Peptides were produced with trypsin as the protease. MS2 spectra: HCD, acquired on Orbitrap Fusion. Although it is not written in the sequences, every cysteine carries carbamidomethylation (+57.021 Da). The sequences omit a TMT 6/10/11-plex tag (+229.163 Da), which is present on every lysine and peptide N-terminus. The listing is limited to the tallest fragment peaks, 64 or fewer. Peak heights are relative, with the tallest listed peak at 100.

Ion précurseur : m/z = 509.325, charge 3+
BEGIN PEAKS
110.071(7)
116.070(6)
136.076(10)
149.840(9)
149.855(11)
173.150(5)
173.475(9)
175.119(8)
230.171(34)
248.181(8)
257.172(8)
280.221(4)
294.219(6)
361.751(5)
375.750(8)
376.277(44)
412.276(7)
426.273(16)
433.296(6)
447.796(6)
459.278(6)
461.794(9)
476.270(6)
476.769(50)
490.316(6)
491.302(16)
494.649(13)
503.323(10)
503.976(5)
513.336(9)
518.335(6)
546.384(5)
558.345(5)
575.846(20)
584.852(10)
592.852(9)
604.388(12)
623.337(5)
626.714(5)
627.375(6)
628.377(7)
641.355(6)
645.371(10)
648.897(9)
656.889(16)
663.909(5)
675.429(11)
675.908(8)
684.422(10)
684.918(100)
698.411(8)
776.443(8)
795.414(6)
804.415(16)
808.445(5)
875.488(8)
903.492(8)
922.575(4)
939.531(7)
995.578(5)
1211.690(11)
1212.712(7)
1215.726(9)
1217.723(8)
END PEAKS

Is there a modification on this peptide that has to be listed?
Nope.

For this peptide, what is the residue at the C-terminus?
Lysine, K.

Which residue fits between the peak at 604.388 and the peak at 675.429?
The step is 71.041; alanine (A) has residue mass 71.037 and matches it.

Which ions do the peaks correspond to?
136.076 = imm(Y), 230.171 = intact tag, 294.219 = b1^2, 375.750 = b2^2, 376.277 = y1, 426.273 = b3^2, 461.794 = b4^2, 491.302 = y2, 503.323 = prec-18^3, 518.335 = b5^2, 575.846 = b6^2, 604.388 = y3, 675.429 = y4, 922.575 = b4, 939.531 = y6

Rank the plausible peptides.
KYTALDK
Probability: 0.99

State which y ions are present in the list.
y1, y2, y3, y4 and y6.

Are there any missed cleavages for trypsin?
1 missed: after K1.

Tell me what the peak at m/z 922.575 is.
The peak at m/z 922.575 is b4: the first 4 residues (KYTA), charge 1+.